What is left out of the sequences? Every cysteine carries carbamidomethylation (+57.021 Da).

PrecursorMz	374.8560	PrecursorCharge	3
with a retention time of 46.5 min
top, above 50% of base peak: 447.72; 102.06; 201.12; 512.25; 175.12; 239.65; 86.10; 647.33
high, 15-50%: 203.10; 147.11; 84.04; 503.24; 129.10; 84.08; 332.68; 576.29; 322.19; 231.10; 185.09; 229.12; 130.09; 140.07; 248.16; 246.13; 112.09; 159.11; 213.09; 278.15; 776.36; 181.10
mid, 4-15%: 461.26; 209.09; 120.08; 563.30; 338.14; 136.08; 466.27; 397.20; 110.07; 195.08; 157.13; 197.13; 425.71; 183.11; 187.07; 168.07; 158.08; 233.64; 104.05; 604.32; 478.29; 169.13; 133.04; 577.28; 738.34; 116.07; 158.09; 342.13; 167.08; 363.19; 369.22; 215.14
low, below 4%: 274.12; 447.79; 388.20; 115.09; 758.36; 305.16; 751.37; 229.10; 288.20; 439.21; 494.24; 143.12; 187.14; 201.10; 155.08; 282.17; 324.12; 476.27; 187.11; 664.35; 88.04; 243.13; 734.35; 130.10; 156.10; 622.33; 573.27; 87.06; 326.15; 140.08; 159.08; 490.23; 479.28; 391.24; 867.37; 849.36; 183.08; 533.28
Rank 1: VETEADRFR
Probability: 99%
Runners-up: none
PTMs: none | Formula: C47H75N15O17 | Theoretical neutral mass: 1121.5465 Da | Mass error: -0.3 ppm | Explained intensity: 58% | Bonds covered: 7 of 8 | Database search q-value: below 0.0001 | Measured neutral mass: 1121.546 Da
Matched peaks: imm(E-H2O) (84.04); imm(D) (88.04); imm(E) (102.06); imm(R-NH3) (112.09); imm(F) (120.08); y1-NH3+ (158.09); AD-CO internal (159.08); y1+ (175.12); AD internal (187.07); a2+ (201.12); ET-CO internal (203.10); ET-H2O internal (213.09); b2+ (229.12); ET internal (231.10); y3++ (239.65); y2-NH3+ (305.16); y2+ (322.19); y5++ (332.68); y6-H2O++ (388.20); y6++ (397.20); y7-NH3++ (439.21); y7++ (447.72); y3-NH3+ (461.26); y3+ (478.29); y8-H2O++ (503.24); y8++ (512.25); y4-NH3+ (576.29); y5-NH3+ (647.33); y5+ (664.35); y6-NH3+ (776.36)

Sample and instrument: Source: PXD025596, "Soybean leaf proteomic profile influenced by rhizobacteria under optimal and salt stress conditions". The sample originates from Glycine max. Sample conditions: material: leaf; setting: growth chamber, vermiculite; time: 28 days after planting. enzyme=trypsin. Run on Q Exactive HF.